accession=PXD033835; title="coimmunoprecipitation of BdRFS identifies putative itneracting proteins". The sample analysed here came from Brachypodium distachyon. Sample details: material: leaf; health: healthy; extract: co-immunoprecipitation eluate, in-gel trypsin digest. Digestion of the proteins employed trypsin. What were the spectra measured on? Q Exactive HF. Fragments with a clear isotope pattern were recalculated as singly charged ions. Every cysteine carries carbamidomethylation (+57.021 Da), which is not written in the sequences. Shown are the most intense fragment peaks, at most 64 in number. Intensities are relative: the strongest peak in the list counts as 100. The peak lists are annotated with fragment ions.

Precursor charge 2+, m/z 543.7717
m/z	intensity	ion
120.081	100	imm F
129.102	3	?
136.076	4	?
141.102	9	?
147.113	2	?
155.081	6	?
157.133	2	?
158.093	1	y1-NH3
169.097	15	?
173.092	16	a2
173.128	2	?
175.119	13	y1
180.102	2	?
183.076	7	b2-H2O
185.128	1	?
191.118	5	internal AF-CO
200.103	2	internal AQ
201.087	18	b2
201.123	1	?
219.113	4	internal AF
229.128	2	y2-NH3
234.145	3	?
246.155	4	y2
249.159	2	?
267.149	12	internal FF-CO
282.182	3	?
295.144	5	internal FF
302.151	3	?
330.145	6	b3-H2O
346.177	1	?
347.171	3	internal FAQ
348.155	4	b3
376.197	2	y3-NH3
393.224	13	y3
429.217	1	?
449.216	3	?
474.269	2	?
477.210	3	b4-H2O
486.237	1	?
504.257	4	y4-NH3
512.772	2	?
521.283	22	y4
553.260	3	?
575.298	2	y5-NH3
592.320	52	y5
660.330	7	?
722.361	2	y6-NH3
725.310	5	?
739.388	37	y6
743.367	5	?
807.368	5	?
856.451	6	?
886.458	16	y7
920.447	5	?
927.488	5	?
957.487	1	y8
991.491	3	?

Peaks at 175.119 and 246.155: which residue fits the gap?
Taking the difference yields 71.036, in agreement with alanine (A), residue mass 71.037.

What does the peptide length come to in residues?
The peptide has 9 residues.

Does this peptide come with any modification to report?
No, none.

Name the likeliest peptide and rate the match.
{"EAFFAQFAR": "99%"}

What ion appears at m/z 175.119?
Ion y1 is the peak at m/z 175.119: the last residue (R), charge 1+.

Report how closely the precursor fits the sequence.
Expected m/z 543.7720; deviation -0.5 ppm.